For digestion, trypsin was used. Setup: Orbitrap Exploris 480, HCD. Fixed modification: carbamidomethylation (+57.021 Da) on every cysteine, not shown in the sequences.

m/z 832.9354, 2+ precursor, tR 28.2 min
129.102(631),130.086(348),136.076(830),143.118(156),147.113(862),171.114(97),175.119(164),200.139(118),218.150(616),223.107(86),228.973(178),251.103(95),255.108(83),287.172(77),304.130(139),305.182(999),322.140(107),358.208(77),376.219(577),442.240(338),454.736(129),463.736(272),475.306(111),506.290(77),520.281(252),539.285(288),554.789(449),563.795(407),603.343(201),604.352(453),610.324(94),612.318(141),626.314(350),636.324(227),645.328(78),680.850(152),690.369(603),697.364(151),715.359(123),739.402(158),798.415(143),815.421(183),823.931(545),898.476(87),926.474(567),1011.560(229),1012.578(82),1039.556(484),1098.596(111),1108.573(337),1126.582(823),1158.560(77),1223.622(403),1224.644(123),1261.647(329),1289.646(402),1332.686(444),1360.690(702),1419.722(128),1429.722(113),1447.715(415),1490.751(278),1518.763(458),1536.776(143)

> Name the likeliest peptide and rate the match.
GIDRPASTQLSYASAK
Confidence: 0.99

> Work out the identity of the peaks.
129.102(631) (y1-H2O),130.086(348) (y1-NH3),136.076(830) (imm(Y)),143.118(156) (a2),147.113(862) (y1),171.114(97) (b2),175.119(164) (?),200.139(118) (y2-H2O),218.150(616) (y2),223.107(86) (internal SY-CO),228.973(178) (?),251.103(95) (internal SY),255.108(83) (?),287.172(77) (y3-H2O),304.130(139) (internal SYA-H2O),305.182(999) (y3),322.140(107) (internal SYA),358.208(77) (y4-H2O),376.219(577) (y4),442.240(338) (b4),454.736(129) (b9-H2O++),463.736(272) (b9++),475.306(111) (?),506.290(77) (?),520.281(252) (b10++),539.285(288) (?),554.789(449) (b11-H2O++),563.795(407) (b11++),603.343(201) (?),604.352(453) (?),610.324(94) (b6),612.318(141) (y12++),626.314(350) (y6),636.324(227) (b12-H2O++),645.328(78) (b12++),680.850(152) (b13++),690.369(603) (y13++),697.364(151) (b7),715.359(123) (b14-H2O++),739.402(158) (y7),798.415(143) (b8),815.421(183) (?),823.931(545) (p-H2O++),898.476(87) (a9),926.474(567) (b9),1011.560(229) (a10),1012.578(82) (?),1039.556(484) (b10),1098.596(111) (a11),1108.573(337) (b11-H2O),1126.582(823) (b11),1158.560(77) (?),1223.622(403) (y12),1224.644(123) (?),1261.647(329) (a12),1289.646(402) (b12),1332.686(444) (a13),1360.690(702) (b13),1419.722(128) (a14),1429.722(113) (b14-H2O),1447.715(415) (b14),1490.751(278) (a15),1518.763(458) (b15),1536.776(143) (?)

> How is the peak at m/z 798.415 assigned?
Peak at m/z 798.415, assigned b8: the first 8 residues (GIDRPAST), charge 1+.

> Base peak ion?
Identity of m/z 305.182: y3 - the last 3 residues (SAK), charge 1+.